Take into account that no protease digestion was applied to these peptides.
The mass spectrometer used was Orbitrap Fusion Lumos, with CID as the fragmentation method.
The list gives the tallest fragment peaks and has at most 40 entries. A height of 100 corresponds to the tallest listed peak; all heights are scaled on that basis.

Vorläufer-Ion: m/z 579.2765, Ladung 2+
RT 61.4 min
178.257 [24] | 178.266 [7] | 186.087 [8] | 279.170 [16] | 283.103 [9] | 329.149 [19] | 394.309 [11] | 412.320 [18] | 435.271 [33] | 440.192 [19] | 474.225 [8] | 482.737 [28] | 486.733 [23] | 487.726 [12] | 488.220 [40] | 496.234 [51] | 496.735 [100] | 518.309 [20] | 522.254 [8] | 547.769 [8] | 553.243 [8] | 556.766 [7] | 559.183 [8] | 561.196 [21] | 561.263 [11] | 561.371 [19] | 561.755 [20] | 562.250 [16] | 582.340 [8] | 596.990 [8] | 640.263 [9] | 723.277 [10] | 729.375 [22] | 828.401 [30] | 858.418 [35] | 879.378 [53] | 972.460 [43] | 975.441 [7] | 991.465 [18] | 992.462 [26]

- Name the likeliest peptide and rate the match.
  NANEM[+15.9949]FRIF
Confidence in the match: confident
Next best: none found

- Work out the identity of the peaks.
  y2 at 279.170, y3 at 435.271, y4 at 582.340, y5 at 729.375, y6 at 858.418, y7 at 972.460, y7++ at 486.733, y8++ at 522.254, b2 at 186.087, b6 at 723.277, b7 at 879.378, b7++ at 440.192, b8 at 992.462, b8++ at 496.735, b3-NH3 at 283.103, b5-NH3 at 559.183, b8-NH3 at 975.441, b8-H2O++ at 487.726, b8-NH3++ at 488.220

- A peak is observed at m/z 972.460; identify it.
  m/z 972.460 represents y7, namely the last 7 residues (NEMFRIF), charge 1+.

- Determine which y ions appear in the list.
  y2, y3, y4, y5, y6, y7 and y8.